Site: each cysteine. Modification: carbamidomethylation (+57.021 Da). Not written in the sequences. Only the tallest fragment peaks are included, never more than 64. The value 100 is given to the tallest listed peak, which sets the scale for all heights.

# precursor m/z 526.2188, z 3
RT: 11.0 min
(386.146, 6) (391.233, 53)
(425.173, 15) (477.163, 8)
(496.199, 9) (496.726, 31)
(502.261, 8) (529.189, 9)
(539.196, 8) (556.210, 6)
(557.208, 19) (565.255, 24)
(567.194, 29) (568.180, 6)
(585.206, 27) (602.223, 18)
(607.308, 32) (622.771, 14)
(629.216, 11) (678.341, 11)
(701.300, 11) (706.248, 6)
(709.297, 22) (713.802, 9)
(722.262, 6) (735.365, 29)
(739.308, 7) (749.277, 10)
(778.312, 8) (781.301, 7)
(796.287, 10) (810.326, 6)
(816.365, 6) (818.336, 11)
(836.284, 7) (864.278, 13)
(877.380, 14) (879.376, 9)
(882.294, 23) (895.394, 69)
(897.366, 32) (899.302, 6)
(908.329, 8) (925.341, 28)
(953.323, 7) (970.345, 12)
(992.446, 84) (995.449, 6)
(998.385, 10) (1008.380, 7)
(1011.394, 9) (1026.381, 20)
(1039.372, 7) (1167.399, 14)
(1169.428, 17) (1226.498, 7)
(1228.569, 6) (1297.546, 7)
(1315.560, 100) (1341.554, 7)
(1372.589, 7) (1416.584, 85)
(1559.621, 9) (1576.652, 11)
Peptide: CTADHPCGASEPFK (prob. 0.99)
Molecular formula: C65H97N19O23S2
Calculated mass: 1575.6446 Da
Mass error: -6.4 ppm
Share of listed intensity explained: 56%
Protein match: DUF7707 domain-containing protein (PDIGIT_LOCUS2005, A0A9W4U531)
Location: 117-130
Protein's organism: Periconia digitata
Measured neutral mass: 1575.635 Da
Order not fixed by the main ion series: C1-T2, P12-K14
Labelled peaks:
- 391.233: y3
- 607.308: y5
- 678.341: y6
- 735.365: y7
- 895.394: y8
- 992.446: y9
- 496.726: y9^2
- 565.255: y10^2
- 622.771: y11^2
- 1315.560: y12
- 585.206: b5
- 899.302: b8
- 970.345: b9
- 529.189: b10^2
- 502.261: y4-H2O
- 877.380: y8-H2O
- 1297.546: y12-H2O
- 567.194: b5-H2O
- 1039.372: b10-H2O
- 557.208: a5
- 1576.652: precursor
- 386.146: internal PCGA
- 425.173: internal TADH
- 602.223: internal PCGASE

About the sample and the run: Species of origin: Periconia digitata. The sample: strain: Y3 (CNCM I-4278); material: mycelium. Digest: trypsin. For these measurements the instrument was timsTOF Pro.